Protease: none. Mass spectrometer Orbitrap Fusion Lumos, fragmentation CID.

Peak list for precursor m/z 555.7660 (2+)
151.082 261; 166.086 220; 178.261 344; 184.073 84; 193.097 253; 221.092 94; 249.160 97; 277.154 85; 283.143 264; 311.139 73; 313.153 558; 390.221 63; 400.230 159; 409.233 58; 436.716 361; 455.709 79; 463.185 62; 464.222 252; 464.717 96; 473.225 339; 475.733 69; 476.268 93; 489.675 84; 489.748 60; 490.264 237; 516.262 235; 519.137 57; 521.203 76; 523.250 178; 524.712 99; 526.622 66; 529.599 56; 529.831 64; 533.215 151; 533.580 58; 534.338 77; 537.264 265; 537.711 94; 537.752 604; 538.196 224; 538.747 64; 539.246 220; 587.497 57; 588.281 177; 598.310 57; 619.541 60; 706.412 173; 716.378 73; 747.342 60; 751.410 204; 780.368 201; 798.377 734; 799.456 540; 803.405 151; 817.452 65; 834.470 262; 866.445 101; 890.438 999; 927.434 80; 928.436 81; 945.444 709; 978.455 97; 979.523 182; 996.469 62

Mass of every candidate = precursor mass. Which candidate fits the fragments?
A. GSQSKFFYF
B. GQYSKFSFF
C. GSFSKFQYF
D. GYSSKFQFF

D

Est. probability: 0.99
Peak identities: y1 at 166.086 | a2 at 193.097 | b2 at 221.092 | y2 at 313.153 | y7-H2O^2+ at 436.716 | b8-H2O^2+ at 464.222 | b8-NH3^2+ at 464.717 | b8^2+ at 473.225 | b5 at 523.250 | y4 at 588.281 | y5 at 716.378 | b7-H2O at 780.368 | b7 at 798.377 | y6 at 803.405 | y7 at 890.438 | b8-H2O at 927.434 | b8-H2O 13C at 928.436 | b8 at 945.444
Likely also present: IYQKAFDLI [z=2] - b2 at 277.154 | y6 at 706.412 | b6 at 751.410 | y7 at 834.470 | b7 at 866.445 | b8 at 979.523